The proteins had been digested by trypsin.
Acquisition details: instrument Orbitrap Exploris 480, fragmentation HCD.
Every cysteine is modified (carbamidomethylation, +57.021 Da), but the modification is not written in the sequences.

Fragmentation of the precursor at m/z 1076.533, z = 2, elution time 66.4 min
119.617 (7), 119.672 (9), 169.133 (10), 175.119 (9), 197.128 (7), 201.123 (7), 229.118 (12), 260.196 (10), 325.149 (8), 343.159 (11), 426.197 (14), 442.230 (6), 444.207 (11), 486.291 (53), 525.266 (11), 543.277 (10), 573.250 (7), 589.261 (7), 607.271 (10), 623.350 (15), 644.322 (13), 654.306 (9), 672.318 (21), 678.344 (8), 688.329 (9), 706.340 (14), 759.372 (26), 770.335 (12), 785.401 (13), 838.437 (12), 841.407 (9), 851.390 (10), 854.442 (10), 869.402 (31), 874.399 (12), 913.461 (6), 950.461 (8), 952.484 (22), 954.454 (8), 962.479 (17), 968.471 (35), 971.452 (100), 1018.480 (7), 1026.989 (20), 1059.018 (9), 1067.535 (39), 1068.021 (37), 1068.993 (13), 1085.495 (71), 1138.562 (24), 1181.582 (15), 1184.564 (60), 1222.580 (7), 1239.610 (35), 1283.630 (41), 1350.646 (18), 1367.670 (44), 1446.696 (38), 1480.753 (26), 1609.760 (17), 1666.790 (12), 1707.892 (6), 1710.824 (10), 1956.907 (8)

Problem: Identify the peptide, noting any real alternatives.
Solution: VESEGGLIQTWNSQHPELK
Confidence: 99%

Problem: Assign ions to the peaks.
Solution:
486.291,y4
1367.670,y11
1067.535,prec-H2O++
1068.021,prec-NH3++
1239.610,y10
1480.753,y12
1138.562,y9
952.484,y8
672.318,b7
1350.646,y11-NH3
962.479,y17++
623.350,y5
785.401,b8
644.322,a7
838.437,y7
1666.790,b15
229.118,b2
854.442,y15++
260.196,y2
654.306,b7-H2O
1018.480,y18-NH3++
1222.580,y10-NH3
201.123,a2
913.461,b9
1707.892,y15
Likely also present: VPSGTTYYVVNPDNNENLR (2+), giving y1 175.119, b2 197.128, b5 442.230, b6 543.277, b7 706.340, y6 759.372, b8 869.402, y7 874.399, b9 968.471, y8 971.452, y9 1085.495, b11 1181.582, y10 1184.564, y11 1283.630, y12 1446.696, y13 1609.760